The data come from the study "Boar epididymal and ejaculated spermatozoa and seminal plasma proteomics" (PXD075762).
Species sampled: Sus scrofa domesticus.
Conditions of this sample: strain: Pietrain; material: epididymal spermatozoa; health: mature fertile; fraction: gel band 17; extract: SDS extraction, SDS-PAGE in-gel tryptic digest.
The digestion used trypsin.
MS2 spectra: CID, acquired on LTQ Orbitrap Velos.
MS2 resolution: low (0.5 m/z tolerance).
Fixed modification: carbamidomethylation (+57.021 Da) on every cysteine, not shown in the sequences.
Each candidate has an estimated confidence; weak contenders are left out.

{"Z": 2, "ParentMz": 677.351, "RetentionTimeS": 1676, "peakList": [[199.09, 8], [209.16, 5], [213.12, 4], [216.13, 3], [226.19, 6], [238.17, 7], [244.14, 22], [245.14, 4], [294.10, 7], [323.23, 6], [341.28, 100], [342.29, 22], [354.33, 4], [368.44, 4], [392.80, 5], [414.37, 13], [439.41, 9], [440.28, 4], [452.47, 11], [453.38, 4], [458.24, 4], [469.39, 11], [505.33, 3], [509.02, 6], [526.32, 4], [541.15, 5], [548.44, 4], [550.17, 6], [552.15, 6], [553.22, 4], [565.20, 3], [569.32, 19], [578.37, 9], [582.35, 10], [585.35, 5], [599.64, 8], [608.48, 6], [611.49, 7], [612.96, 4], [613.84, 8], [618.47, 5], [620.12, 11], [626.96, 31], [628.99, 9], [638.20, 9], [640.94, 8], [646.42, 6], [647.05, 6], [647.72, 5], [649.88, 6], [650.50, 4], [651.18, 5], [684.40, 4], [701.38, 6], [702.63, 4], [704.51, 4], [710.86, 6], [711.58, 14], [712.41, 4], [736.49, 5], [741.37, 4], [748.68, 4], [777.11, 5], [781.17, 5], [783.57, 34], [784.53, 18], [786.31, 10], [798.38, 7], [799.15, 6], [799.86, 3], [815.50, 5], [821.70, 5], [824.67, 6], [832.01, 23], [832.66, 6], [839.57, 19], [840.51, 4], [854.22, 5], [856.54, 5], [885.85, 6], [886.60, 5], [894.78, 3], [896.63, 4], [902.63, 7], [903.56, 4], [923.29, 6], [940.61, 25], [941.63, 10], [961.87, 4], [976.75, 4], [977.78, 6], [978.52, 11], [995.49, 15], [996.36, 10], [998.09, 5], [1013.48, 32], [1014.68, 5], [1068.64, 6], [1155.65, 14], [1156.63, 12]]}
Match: TPSQTQELQPPK
Confidence in the match: 99%
Formula: C58H96N16O21; Calculated mass: 1352.6936 Da; Share of listed intensity explained: 44%; From protein: Testis expressed 48 (TEX48, A0A8D0RZV3)
Ion assignments: 244.14 (y2), 341.28 (y3), 469.39 (y4), 582.35 (y5), 711.58 (y6), 839.57 (y7), 940.61 (y8), 1068.64 (y9), 1155.65 (y10), 578.37 (y10^2+), 626.96 (y11^2+), 199.09 (b2), 414.37 (b4), 1013.48 (b9), 226.19 (y2-H2O), 452.47 (y4-NH3), 995.49 (b9-H2O), 453.38 (y4-NH3 iso1), 712.41 (y6 iso1), 840.51 (y7 iso1), 941.63 (y8 iso1), 996.36 (b9-H2O iso1), 1014.68 (b9 iso1), 1156.63 (y10 iso1)